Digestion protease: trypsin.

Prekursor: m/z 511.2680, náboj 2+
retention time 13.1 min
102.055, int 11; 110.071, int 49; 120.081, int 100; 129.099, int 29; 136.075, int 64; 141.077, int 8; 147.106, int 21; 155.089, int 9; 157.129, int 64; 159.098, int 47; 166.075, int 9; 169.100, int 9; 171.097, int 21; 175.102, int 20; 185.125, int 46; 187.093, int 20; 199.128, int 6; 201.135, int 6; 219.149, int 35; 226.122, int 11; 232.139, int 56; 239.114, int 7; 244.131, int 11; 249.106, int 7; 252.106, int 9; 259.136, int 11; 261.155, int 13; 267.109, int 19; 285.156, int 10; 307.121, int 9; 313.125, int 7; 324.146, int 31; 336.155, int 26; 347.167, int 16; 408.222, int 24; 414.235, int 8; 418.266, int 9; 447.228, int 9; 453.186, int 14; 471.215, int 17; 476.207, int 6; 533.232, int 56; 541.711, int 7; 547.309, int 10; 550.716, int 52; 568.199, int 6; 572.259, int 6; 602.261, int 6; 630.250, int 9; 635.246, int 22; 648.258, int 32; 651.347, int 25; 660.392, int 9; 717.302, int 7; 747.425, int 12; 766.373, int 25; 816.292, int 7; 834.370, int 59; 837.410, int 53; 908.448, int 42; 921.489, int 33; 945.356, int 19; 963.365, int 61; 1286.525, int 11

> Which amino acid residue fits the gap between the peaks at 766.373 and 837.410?
A residue mass of 71.037, that of alanine (A), matches the observed gap of 71.037.

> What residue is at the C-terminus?
It is lysine (K).

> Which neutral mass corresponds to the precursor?
Using (m/z − 1.00728) × 2, the mass is 1020.521 Da.

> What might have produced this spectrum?
IAADGSVFNK (confidence 99%)

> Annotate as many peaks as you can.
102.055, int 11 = unassigned; 110.071, int 49 = unassigned; 120.081, int 100 = immonium F; 129.099, int 29 = unassigned; 136.075, int 64 = unassigned; 141.077, int 8 = unassigned; 147.106, int 21 = unassigned; 155.089, int 9 = unassigned; 157.129, int 64 = unassigned; 159.098, int 47 = unassigned; 166.075, int 9 = unassigned; 169.100, int 9 = unassigned; 171.097, int 21 = unassigned; 175.102, int 20 = unassigned; 185.125, int 46 = b2; 187.093, int 20 = unassigned; 199.128, int 6 = unassigned; 201.135, int 6 = unassigned; 219.149, int 35 = unassigned; 226.122, int 11 = unassigned; 232.139, int 56 = unassigned; 239.114, int 7 = unassigned; 244.131, int 11 = y2-NH3; 249.106, int 7 = unassigned; 252.106, int 9 = unassigned; 259.136, int 11 = unassigned; 261.155, int 13 = y2; 267.109, int 19 = unassigned; 285.156, int 10 = unassigned; 307.121, int 9 = unassigned; 313.125, int 7 = unassigned; 324.146, int 31 = unassigned; 336.155, int 26 = unassigned; 347.167, int 16 = unassigned; 408.222, int 24 = y3; 414.235, int 8 = unassigned; 418.266, int 9 = unassigned; 447.228, int 9 = unassigned; 453.186, int 14 = unassigned; 471.215, int 17 = unassigned; 476.207, int 6 = unassigned; 533.232, int 56 = unassigned; 541.711, int 7 = unassigned; 547.309, int 10 = unassigned; 550.716, int 52 = unassigned; 568.199, int 6 = unassigned; 572.259, int 6 = unassigned; 602.261, int 6 = unassigned; 630.250, int 9 = unassigned; 635.246, int 22 = unassigned; 648.258, int 32 = unassigned; 651.347, int 25 = y6; 660.392, int 9 = unassigned; 717.302, int 7 = unassigned; 747.425, int 12 = unassigned; 766.373, int 25 = y7; 816.292, int 7 = unassigned; 834.370, int 59 = unassigned; 837.410, int 53 = y8; 908.448, int 42 = y9; 921.489, int 33 = unassigned; 945.356, int 19 = unassigned; 963.365, int 61 = unassigned; 1286.525, int 11 = unassigned

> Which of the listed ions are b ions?
b2.